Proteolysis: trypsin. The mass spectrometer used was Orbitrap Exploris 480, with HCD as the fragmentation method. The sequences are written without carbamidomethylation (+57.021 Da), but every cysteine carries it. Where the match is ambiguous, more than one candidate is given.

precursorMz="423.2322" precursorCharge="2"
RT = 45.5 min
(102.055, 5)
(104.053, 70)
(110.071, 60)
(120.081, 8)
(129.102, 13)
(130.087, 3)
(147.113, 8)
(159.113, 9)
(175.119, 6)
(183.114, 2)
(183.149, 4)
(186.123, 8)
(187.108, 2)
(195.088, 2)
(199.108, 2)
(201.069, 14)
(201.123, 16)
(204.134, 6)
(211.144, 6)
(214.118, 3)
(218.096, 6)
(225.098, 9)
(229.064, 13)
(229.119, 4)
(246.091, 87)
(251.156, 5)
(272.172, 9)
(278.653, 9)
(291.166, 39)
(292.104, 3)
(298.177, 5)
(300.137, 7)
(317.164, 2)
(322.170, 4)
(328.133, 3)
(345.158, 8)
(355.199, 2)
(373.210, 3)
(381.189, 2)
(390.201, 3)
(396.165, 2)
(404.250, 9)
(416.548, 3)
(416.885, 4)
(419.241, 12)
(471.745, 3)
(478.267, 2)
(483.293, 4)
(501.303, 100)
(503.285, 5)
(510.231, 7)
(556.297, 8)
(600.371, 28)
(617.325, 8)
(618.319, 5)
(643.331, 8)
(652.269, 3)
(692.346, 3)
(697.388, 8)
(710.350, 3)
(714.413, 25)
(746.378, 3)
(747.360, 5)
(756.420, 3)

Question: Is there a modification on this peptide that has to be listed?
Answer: No, none.

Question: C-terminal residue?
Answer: Lysine [K].

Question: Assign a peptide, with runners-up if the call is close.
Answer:
1) MNVPISGK [0.99]

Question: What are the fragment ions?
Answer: 147.11 y1, 204.13 y2, 291.17 y3, 404.25 y4, 501.30 y5, 251.16 y5^2, 600.37 y6, 714.41 y7, 246.09 b2, 345.16 b3, 129.10 y1-H2O, 130.09 y1-NH3, 186.12 y2-H2O, 187.11 y2-NH3, 483.29 y5-H2O, 697.39 y7-NH3, 229.06 b2-NH3, 328.13 b3-NH3, 218.10 a2, 317.16 a3, 183.11 internal IS-H2O, 183.15 internal PI-CO, 201.12 internal IS, 211.14 internal PI, 214.12 internal NV, 298.18 internal PIS, 355.20 internal PISG, 104.05 Imm-M
Probable second peptide in the scan: HSVGELSHFPR, 3+, precursor 422.55. Ions: 175.12 y1, 225.10 b2, 272.17 y2, 381.19 b4, 419.24 y3, 510.23 b5, 556.30 y4, 643.33 y5, 710.35 b7